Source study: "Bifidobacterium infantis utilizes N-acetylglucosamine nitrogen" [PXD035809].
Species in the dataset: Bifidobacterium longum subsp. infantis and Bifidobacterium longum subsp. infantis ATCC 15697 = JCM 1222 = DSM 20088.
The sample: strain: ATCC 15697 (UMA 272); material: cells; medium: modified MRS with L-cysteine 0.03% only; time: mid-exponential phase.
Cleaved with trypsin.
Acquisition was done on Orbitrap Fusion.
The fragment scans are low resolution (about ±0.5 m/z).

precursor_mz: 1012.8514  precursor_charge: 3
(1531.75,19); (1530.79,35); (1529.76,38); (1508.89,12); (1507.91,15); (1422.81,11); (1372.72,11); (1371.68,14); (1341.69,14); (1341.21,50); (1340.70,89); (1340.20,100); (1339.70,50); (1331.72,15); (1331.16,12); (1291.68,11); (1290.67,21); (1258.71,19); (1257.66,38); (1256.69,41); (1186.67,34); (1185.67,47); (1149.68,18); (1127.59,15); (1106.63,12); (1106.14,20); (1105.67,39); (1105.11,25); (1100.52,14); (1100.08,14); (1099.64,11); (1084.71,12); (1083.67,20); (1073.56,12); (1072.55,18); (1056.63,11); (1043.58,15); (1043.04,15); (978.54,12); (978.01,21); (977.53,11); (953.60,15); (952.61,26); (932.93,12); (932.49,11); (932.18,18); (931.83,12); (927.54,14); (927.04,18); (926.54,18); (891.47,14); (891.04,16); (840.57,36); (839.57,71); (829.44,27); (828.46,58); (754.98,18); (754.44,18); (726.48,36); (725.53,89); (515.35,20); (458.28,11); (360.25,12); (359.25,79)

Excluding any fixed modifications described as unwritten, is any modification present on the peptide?
No, none.

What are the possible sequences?
ILPEEDMPFLADGTPVDIMLNPLGVPSR
How sure: firm
Other candidates: -

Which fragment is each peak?
- 359.25: y3
- 360.25: y3 isotope
- 458.28: y4
- 515.35: y5
- 725.53: y7
- 726.48: y7 isotope
- 754.44: y14++
- 828.46: b7
- 829.44: b7 isotope
- 839.57: y8
- 840.57: y8 isotope
- 891.04: y17++
- 926.54: y18++
- 952.61: y9
- 953.60: y9 isotope
- 977.53: b18++
- 1043.04: b19++
- 1056.63: y20++
- 1072.55: b9
- 1073.56: b9 isotope
- 1083.67: y10
- 1084.71: y10 isotope
- 1099.64: b20++
- 1105.11: y21++
- 1185.67: b10
- 1186.67: b10 isotope
- 1256.69: b11
- 1257.66: b11 isotope
- 1339.70: b25++
- 1371.68: b12
- 1372.72: b12 isotope
- 1422.81: b27-H2O++
- 1507.91: y14
- 1508.89: y14 isotope
- 1529.76: b14
- 1530.79: b14 isotope

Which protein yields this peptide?
DNA-directed RNA polymerase subunit beta (rpoB, B7GUG7, Bifidobacterium longum), residues 899 to 926.

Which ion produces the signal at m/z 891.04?
Peak m/z 891.04 -> y17++: the last 17 residues (DGTPVDIMLNPLGVPSR), charge 2+.